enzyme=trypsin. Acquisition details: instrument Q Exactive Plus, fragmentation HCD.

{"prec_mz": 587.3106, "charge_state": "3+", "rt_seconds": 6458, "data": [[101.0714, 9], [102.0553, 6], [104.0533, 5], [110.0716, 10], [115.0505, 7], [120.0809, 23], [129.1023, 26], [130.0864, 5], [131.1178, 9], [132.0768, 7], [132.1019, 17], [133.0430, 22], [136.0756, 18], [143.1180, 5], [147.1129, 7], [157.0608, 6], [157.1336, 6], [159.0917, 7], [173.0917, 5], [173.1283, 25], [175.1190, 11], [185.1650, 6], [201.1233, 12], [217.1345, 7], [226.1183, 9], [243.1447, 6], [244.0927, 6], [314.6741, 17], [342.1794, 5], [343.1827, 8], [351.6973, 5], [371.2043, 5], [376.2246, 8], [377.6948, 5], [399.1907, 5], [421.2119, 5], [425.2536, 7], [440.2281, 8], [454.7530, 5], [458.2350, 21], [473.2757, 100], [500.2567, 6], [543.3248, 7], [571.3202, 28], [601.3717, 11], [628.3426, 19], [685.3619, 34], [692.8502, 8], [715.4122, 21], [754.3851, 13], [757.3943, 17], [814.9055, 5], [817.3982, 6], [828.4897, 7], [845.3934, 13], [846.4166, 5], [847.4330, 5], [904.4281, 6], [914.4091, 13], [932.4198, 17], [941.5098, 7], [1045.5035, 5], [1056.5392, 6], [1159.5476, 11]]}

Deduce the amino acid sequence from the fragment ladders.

The precursor ion at m/z 587.3106 carries charge 3+, so its neutral mass is 1758.910 Da.

y ladder (C-terminus first), start = water + proton (19.018):
y1 132.1019: +113.0841 = L/I
y3 376.2246: +244.1227 = possibly F + P, or L/I + M
y4 473.2757: +97.0511 = P
y5 601.3717: +128.0960 = K
y6 715.4122: +114.0405 = N
y7 828.4897: +113.0775 = L/I
From: last y ion; to: whole peptide (MH+); difference: 931.43 = a gap (residues unknown)

b series, read from the N-terminus, beginning at a proton (1.007):
b? 371.2043: +370.1970 = a gap (residues unknown)
b? 458.2350: +87.0307 = S
b? 571.3202: +113.0852 = L/I
b? 628.3426: +57.0224 = G
b? 685.3619: +57.0193 = G
b? 845.3934: +160.0315 = C(+57.02)
b? 932.4198: +87.0264 = S
b? 1045.5035: +113.0837 = L/I
b? 1159.5476: +114.0441 = N

That gives [370.1970]SLGGC[Carbamidomethyl]SLNKP[244.1227]L; these steps do not settle the rest. L = Leu or Ile.

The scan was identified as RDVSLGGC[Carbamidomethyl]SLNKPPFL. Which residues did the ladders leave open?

RDV weighs 370.196, for the gap of 370.1970.
PF weighs 244.121, for the gap of 244.1227.
The whole peptide comes to 1758.909 Da, against 1758.910 measured.

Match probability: 0.99
Identified fragments: 115.0505 is int. GG, 120.0809 is imm F, 132.1019 is y1+, 133.0430 is imm C(cam), 173.1283 is int. SL-CO, 201.1233 is int. SL, 243.1447 is int. NK, 314.6741 is b6++, 342.1794 is int. PPF, 343.1827 is b7++, 371.2043 is b3+, 376.2246 is y3+, 440.2281 is b4-H2O+, 458.2350 is b4+, 473.2757 is y4+, 543.3248 is a5+, 571.3202 is b5+, 601.3717 is y5+, 628.3426 is b6+, 685.3619 is b7+, 692.8502 is b13++, 715.4122 is y6+, 814.9055 is b15++, 817.3982 is a8+, 828.4897 is y7+, 845.3934 is b8+, 904.4281 is a9+, 914.4091 is b9-H2O+, 932.4198 is b9+, 1045.5035 is b10+, 1159.5476 is b11+